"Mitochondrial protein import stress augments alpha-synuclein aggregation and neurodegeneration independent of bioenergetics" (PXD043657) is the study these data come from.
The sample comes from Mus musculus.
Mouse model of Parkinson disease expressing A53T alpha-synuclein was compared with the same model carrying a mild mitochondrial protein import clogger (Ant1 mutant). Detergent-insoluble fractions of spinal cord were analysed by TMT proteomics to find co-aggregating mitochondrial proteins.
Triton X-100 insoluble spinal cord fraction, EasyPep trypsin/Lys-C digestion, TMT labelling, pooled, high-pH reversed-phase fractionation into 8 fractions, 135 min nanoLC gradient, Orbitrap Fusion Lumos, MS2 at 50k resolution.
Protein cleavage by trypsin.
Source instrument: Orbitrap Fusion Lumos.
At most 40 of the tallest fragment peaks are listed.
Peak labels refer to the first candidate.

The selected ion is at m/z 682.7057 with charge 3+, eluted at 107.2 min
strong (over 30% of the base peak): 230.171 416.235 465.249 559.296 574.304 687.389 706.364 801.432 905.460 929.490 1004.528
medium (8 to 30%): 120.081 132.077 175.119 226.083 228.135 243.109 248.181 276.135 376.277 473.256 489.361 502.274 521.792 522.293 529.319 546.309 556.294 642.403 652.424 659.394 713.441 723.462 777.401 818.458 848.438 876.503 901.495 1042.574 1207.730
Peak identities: y1 +R at 175.119 | y5 at 502.274 | y6 +G at 559.296 | y7 +F at 706.364 | y8 +A at 777.401 | y9 +A at 848.438 | y10 +G at 905.460 | y11 +V at 1004.528 | b2 +[TMT6plex]-EN at 473.256 | b3 +T at 574.304 | b4 +L at 687.389 | b5 +N at 801.432 | b6 +Q at 929.490 | b7 +L at 1042.574 | b3-H2O at 556.294 | a3 at 546.309 | a4 at 659.394 | a6 at 901.495 | internal LN at 228.135 | internal NQ at 243.109 | internal AFG at 276.135 | imm. F at 120.081 | intact tag at 230.171
Leading candidate: [TMT6plex]-ENTLNQLVGAAFGAAGQR 0.99
Modified residues: a TMT 6/10/11-plex tag on the N-terminus | Precursor mass error: +4.7 ppm | Bond coverage: 13 of 17 | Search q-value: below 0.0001 | Protein match: Methylmalonate-semialdehyde/malonate-semialdehyde dehydrogenase [acylating], mitochondrial (Aldh6a1, Q9EQ20) | Location: 299-316 | Organism: Mus musculus | Precursor neutral mass: 2045.095 Da
Likely also present: [TMT6plex]-ADLIAYLK[TMT6plex] [z=2] - y1 at 376.277 | b2 at 416.235 | y2 at 489.361 | b3 at 529.319 | b4 at 642.403 | y3 at 652.424 | b5 at 713.441 | y4 at 723.462 | b6 at 876.503